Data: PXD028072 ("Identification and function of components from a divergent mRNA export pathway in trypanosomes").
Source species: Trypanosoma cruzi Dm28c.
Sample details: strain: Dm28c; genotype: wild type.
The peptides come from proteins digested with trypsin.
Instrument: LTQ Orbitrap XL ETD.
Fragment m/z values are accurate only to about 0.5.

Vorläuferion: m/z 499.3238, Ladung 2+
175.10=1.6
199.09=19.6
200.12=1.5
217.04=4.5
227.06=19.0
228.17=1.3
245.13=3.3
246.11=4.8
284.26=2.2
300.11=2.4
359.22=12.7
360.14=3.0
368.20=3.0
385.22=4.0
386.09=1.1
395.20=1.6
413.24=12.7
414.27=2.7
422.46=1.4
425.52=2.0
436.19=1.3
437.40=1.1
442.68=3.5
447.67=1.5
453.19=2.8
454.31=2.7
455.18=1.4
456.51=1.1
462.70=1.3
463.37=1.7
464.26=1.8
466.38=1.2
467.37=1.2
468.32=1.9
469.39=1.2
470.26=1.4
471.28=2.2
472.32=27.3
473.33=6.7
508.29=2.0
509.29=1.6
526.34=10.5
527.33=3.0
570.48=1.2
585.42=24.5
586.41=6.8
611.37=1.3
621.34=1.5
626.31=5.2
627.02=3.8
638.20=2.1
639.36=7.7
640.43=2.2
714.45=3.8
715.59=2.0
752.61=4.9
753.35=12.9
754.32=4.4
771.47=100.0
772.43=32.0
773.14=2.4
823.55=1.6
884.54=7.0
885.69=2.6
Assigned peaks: y2 +AR at 246.11, y3 +I at 359.22, y4 +I at 472.32, y5 +I at 585.42, y6 +E at 714.45, y7 +G at 771.47, y8 +L at 884.54, b2 +IL at 227.06, b3 +G at 284.26, b4 +E at 413.24, b5 +I at 526.34, b6 +I at 639.36, b7 +I at 752.61, b5-H2O at 508.29, a2 at 199.09, a4 at 385.22, y3 iso1 at 360.14, b4 iso1 at 414.27, y4 iso1 at 473.33, b5 iso1 at 527.33, y5 iso1 at 586.41, b6 iso1 at 640.43, y6 iso1 at 715.59, y7 iso1 at 772.43, y8 iso1 at 885.69
Sequence: ILGEIIIAR
Probability: 99%
Modified residues: none
Elemental formula: C46H84N12O12
Error: -0.1 ppm
Explained intensity: 78%
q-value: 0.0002
Source protein: Lanosterol 14-alpha-demethylase (TCDM_00707, V5C1C6)
Position in protein: 239-247
Protein's organism: Trypanosoma cruzi